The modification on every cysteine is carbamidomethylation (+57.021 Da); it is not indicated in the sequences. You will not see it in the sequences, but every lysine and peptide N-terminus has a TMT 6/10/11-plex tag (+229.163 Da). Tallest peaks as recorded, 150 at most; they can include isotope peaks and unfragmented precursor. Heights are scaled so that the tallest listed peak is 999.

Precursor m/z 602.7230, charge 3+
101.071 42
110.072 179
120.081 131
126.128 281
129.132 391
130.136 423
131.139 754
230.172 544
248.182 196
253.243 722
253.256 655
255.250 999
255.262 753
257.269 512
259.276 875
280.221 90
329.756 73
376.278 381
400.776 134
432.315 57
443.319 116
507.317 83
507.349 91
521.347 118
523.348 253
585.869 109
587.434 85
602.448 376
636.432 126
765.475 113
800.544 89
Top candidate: KVNLQELFK
P(correct): 99%
Other possibilities: none in contention
Mods: only the fixed ones
Chemical formula: C76[13C]12H147N16[15N]3O20
Monoisotopic mass: 1805.1383 Da
Intensity explained: 41%
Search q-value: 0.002
From protein: Peroxiredoxin-5, mitochondrial (MGAL_10B029447, A0A8B6E4T6)
Position in protein: 48-56
Peak annotations:
131.139,tag reporter
230.172,tag ion
130.136,tag reporter
129.132,tag reporter
376.278,y1+
126.128,tag reporter
523.348,y2+
400.776,b3++
120.081,Imm-F
636.432,y3+
521.347,b5++
765.475,y4+
585.869,b6++
800.544,b3+
587.434,b1+
101.071,Imm-Q

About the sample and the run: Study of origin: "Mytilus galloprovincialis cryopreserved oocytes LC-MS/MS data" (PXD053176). Species: Mytilus galloprovincialis. The sample: material: oocytes; multiplexed conditions: seawater control, DMSO 1.5 M, ethylene glycol 1.5 M, each cryoprotectant with flash freezing or monitored slow freezing; fraction: 8. The proteins underwent trypsin digestion. The experiment used LTQ Orbitrap Elite as its mass spectrometer.